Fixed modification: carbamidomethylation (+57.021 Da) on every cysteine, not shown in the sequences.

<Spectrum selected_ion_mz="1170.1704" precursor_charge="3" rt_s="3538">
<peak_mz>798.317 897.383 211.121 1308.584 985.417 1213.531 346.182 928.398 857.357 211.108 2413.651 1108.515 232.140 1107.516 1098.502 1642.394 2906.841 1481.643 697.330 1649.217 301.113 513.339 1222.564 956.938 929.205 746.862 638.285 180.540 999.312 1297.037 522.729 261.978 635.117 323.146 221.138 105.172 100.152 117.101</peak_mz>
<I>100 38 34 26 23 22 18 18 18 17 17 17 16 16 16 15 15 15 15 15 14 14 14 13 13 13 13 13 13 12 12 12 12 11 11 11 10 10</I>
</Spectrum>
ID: IHDSMLCAGLDQGGVDACQGDSGGPLVCEYNGR - very likely, 90%
Monoisotopic mass: 3507.4912 Da
Error: -0.5 ppm
Share of listed intensity explained: 53%
Bond coverage: 13 of 32
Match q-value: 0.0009
Protein: LOW QUALITY PROTEIN: MAM and LDL-receptor class A domain-containing protein 2-like (LOC116291549, A0A6P8HPJ0)
Residues the ladder does not order: I1-L6, Q12-D21, S22-G24, P25-L26, E29-Y30, G32-R33
Fragment assignments:
  232.140 y(2)
  301.113 int DQG
  346.182 y(3)
  638.285 y(5)
  697.330 b(6)
  798.317 y(6)
  857.357 b(7)
  897.383 y(7)
  928.398 b(8)
  985.417 b(9)
  1098.502 b(10)
  1107.516 y(9)
  1108.515 y(9) isotope
  1213.531 b(11)
  1308.584 y(12)

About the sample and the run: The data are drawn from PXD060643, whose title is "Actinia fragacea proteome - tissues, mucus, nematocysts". This sample is of Actinia fragacea origin. Cleavage enzyme: trypsin. Measurements were performed with Q Exactive HF as the instrument.